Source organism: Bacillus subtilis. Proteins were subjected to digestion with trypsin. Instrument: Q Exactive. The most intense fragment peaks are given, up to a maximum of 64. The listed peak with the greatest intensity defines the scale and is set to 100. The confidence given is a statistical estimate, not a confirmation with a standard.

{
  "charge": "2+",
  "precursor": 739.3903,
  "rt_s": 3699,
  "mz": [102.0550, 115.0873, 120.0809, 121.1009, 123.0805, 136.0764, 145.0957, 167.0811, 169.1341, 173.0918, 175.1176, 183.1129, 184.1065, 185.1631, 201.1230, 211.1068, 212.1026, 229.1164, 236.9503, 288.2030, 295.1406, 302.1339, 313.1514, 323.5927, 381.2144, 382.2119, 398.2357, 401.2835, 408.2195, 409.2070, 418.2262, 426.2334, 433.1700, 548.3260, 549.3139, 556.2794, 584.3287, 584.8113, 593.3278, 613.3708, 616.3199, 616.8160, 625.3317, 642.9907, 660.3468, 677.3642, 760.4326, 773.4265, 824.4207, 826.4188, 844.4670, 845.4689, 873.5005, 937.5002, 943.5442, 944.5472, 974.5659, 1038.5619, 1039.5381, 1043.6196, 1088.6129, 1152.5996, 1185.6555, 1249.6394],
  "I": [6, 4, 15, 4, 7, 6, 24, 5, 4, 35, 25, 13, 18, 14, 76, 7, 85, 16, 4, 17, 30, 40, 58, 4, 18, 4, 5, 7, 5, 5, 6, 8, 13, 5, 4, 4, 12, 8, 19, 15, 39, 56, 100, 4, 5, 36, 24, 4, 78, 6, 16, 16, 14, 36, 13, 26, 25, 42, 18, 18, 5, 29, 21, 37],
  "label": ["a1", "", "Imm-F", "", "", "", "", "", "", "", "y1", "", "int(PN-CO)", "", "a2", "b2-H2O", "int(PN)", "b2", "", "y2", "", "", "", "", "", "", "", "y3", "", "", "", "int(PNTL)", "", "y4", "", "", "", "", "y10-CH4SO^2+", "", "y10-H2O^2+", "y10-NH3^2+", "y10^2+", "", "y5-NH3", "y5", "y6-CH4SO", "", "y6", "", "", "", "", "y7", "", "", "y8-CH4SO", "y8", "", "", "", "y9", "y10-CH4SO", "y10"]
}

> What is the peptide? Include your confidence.
EVPNTLFQ(deam)M(ox)LLR (very high)

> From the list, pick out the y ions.
y1, y2, y3, y4, y5, y6, y7, y8, y9 and y10.

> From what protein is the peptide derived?
Pyruvate carboxylase (pyc, Q9KWU4), residues 604 to 615.

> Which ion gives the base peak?
The peak at m/z 625.3317 is the ion y10^2+, which here means the last 10 residues (PNTLFQMLLR), charge 2+.